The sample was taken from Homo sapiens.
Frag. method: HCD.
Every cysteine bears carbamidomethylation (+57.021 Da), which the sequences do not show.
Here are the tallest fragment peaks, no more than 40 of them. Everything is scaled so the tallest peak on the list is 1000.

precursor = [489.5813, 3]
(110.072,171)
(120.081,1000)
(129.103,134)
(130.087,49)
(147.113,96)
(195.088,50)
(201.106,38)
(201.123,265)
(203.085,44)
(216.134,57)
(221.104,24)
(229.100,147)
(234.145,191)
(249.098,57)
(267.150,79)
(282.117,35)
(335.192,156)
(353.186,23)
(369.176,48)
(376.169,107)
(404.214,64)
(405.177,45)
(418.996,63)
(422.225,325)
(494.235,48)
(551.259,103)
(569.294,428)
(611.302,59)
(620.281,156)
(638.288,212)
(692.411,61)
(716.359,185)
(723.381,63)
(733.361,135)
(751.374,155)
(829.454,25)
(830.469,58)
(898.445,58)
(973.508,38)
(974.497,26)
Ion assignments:
120.081,F immonium
569.294,y5
422.225,y4
201.123,a2
638.288,b6
234.145,y2
716.359,y6
110.072,H immonium
620.281,b6-18
335.192,y3
751.374,b7
733.361,b7-18
129.103,y1-18
551.259,b5
147.113,y1
404.214,y4-18
723.381,a7
611.302,y11-17(2+)
898.445,b8
216.134,y2-18
195.088,HG internal
130.087,y1-17
494.235,b4
973.508,y9
829.454,y7
Matches:
1. DLQHGSLFFSTSK, 0.99
Modified residues: none; Chemical formula: C66H99N17O21; Theoretical neutral mass: 1465.7201 Da; Intensity explained: 83%; Backbone bonds with an ion: 9 of 12; Protein's organism: Homo sapiens; Precursor neutral mass: 1465.722 Da